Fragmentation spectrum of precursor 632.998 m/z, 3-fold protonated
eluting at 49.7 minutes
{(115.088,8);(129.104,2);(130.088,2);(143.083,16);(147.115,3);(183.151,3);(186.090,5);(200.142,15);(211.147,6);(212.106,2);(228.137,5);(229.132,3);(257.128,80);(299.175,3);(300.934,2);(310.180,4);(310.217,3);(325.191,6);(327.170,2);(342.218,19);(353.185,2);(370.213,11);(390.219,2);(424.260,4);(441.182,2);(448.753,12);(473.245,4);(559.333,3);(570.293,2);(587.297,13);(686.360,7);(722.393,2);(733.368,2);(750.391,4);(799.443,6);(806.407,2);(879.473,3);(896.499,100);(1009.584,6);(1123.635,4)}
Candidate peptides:
* IANGSFQLNQTNYQVAK with an M+1 precursor | 0.20
* ATIGEVGNAEHSLINWGK with an M+1 precursor | 0.05
Fragment assignments (top candidate): y1 (147.115), b3 (299.175), y1-18 (129.104), y6 (722.393), y7-17 (806.407), y1-17 (130.088), y6-17(2+) (353.185)

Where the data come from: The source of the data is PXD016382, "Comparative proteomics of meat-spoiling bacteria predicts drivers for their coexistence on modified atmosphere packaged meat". The sample: material: bacterial cells; medium: meat simulation medium; time: exponential growth phase. Proteins were cut into peptides with trypsin. For these measurements the instrument was Q Exactive HF-X and fragmentation was done by HCD.